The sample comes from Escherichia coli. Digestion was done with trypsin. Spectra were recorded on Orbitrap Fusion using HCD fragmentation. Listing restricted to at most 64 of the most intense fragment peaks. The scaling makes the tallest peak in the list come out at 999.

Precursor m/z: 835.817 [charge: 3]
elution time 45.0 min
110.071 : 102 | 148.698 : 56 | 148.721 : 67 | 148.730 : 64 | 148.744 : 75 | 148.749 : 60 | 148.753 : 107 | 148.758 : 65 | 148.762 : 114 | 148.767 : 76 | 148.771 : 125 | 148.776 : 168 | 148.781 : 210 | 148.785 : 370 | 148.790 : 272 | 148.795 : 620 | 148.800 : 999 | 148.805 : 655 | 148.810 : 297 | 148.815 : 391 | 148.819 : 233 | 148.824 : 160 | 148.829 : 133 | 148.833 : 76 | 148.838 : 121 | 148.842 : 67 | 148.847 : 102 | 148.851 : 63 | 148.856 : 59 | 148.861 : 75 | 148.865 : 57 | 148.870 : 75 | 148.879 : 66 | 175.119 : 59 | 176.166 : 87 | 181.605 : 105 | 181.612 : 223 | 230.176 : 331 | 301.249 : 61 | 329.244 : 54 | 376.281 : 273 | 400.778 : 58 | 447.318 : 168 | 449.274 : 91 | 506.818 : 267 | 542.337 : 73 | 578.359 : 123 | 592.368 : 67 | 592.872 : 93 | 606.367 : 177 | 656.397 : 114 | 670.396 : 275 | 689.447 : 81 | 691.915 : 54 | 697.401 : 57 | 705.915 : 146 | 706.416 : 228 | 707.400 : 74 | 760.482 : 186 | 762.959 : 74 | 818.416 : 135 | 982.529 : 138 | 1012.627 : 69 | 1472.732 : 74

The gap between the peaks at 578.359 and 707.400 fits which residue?
The interval measures 129.041 and matches glutamate (E), residue mass 129.043.

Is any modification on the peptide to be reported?
Yes, list a TMT 6/10/11-plex tag on the N-terminus, a TMT 6/10/11-plex tag on K2 and a TMT 6/10/11-plex tag on K16.

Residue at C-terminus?
Lysine, i.e. K.

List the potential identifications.
(+229.16)-VK(+229.16)NPDAQQAIFQEMAK(+229.16) (99%)

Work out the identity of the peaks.
a1 = 301.249, b1 = 329.244, y1 = 376.281, b3²⁺ = 400.778, y2 = 447.318, b5²⁺ = 506.818, b6²⁺ = 542.337, y3 = 578.359, b7²⁺ = 606.367, b8²⁺ = 670.396, b9-NH3²⁺ = 697.401, b9²⁺ = 705.915, b9²⁺ M+1 = 706.416, y4 = 707.400, y6 = 982.529, b5 = 1012.627